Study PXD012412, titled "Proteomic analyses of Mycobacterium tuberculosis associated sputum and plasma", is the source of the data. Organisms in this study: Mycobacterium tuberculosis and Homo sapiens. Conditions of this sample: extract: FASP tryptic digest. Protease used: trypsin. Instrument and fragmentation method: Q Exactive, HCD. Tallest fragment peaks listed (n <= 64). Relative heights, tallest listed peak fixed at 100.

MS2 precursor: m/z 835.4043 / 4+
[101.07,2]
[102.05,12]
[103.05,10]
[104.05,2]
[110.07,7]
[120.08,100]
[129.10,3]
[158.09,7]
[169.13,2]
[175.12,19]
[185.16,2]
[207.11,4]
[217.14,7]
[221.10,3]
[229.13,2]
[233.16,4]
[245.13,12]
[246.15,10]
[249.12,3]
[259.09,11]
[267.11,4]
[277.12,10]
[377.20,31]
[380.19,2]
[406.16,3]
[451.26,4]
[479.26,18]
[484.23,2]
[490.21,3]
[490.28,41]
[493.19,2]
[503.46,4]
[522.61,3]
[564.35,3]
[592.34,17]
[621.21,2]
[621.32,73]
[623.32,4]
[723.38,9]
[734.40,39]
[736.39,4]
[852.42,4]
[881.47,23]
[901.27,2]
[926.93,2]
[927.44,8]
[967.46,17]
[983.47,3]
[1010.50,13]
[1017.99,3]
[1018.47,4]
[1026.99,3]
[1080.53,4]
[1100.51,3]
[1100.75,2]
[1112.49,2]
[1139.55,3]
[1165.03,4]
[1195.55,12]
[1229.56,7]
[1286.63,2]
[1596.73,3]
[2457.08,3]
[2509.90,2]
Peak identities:
y1 +R	175.12
y2 +A	246.15
y3 +M	377.20
y4 +L	490.28
y5 +M	621.32
y6 +I	734.40
y7 +F	881.47
y8 +E	1010.50
y9 +E	1139.55
y10 +F	1286.63
b4	479.26
b5 +I	592.34
b6 +M	723.38
b7 +E	852.42
b8 +D	967.46
b8 2+	484.23
b9 +L	1080.53
b10 +D	1195.55
b14	1596.73
b16 2+ +KQ	926.93
b17 2+ +L	983.47
b18 2+ +S	1026.99
b19 2+ +F	1100.51
b20 2+ +E	1165.03
b21 2+ +E	1229.56
y1-NH3	158.09
y2-NH3	229.13
b18-H2O 2+	1017.99
b18-NH3 2+	1018.47
a2	185.16
a4	451.26
a5	564.35
int. IM-CO	217.14
int. IM	245.13
int. FE-CO	249.12
int. EE	259.09
int. EH	267.11
int. FE	277.12
int. IEH	380.19
int. FEE	406.16
int. SFEE	493.19
Q immonium	101.07
E immonium	102.05
M immonium	104.05
H immonium	110.07
F immonium	120.08
Call: VIEHIMEDLDTNADKQLSFEEFIMLMAR (0.99)
Share of listed intensity explained: 90%; Protein match: Protein S100-A9 (S100A9, P06702); Location: 58-85; Protein's organism: Homo sapiens; Measured neutral mass: 3337.588 Da